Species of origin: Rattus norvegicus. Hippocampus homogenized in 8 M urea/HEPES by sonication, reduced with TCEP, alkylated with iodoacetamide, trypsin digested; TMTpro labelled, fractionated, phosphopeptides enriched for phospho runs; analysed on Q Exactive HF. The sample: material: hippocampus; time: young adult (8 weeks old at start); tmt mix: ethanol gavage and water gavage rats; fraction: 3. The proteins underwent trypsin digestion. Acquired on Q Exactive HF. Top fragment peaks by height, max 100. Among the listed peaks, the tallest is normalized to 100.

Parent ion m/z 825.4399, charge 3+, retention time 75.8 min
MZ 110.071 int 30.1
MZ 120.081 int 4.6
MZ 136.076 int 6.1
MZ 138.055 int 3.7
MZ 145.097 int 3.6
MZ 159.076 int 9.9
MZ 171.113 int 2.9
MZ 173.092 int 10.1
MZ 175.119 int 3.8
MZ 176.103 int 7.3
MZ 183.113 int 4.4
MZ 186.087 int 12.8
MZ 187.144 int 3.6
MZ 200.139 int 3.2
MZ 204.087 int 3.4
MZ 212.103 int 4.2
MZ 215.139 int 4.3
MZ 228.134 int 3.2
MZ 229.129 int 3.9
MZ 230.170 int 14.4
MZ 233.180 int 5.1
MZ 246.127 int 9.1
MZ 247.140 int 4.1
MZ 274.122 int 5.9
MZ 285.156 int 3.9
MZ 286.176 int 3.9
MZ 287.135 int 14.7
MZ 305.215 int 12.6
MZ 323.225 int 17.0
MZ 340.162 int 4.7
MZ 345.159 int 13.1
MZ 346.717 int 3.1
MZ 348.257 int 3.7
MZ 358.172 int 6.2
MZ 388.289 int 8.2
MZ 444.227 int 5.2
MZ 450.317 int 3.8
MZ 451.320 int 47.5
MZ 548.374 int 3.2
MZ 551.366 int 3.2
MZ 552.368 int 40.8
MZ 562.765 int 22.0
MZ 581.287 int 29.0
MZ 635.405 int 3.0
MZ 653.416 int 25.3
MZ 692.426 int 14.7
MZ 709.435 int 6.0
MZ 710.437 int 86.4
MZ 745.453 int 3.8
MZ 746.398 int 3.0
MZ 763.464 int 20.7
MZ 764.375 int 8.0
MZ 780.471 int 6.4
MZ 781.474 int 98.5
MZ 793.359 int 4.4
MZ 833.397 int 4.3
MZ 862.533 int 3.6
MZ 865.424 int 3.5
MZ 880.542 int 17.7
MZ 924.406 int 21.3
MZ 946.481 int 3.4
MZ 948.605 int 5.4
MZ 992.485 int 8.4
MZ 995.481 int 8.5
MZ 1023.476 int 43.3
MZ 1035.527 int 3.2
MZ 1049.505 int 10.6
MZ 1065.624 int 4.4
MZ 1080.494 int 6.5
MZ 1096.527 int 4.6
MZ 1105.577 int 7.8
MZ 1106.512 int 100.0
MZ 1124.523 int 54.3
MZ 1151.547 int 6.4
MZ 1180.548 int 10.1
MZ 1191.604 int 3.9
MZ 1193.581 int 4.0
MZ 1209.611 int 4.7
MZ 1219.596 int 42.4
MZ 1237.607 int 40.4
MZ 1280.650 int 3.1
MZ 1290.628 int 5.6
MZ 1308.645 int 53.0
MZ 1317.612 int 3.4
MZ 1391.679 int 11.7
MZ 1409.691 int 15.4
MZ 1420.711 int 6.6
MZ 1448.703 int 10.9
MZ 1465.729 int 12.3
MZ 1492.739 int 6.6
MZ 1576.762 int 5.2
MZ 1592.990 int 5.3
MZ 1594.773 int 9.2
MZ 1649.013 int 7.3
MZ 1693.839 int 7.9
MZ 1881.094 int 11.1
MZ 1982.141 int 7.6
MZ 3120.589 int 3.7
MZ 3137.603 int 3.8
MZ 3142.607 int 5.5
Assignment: C(+57.02)LAVHPDMVTIATGQVAGTTK(+304.21) (prob. 99%)
Mass error: -0.6 ppm
Share of listed intensity explained: 78%
Order not shown by the fragments: C1-L2, P6-D7, G14-Q15
Peak assignments:
  110.071 imm. H
  145.097 internal-AT-CO
  159.076 internal-TG
  171.113 internal-AV
  173.092 internal-AT
  186.087 internal-GQ
  187.144 internal-TI-CO
  200.139 internal-QV-CO
  215.139 internal-TI
  228.134 internal-QV
  246.127 a2
  274.122 b2
  285.156 internal-GQV
  286.176 internal-TIA
  287.135 internal-TGQ
  305.215 cleaved tag
  345.159 b3
  346.717 y4-H2O²⁺
  358.172 internal-ATGQ
  444.227 b4
  451.320 y1
  552.368 y2
  562.765 b10²⁺
  581.287 b5
  635.405 y3-H2O
  653.416 y3
  692.426 y4-H2O
  710.437 y4
  763.464 y5-H2O
  781.474 y5
  793.359 b7
  862.533 y6-H2O
  880.542 y6
  924.406 b8
  995.481 a9
  1023.476 b9
  1065.624 y8
  1096.527 a10
  1106.512 b10-H2O
  1124.523 b10
  1209.611 a11
  1219.596 b11-H2O
  1237.607 b11
  1280.650 a12
  1290.628 b12-H2O
  1308.645 b12
  1391.679 b13-H2O
  1409.691 b13
  1448.703 b14-H2O
  1576.762 b15-H2O
  1594.773 b15
  1693.839 b16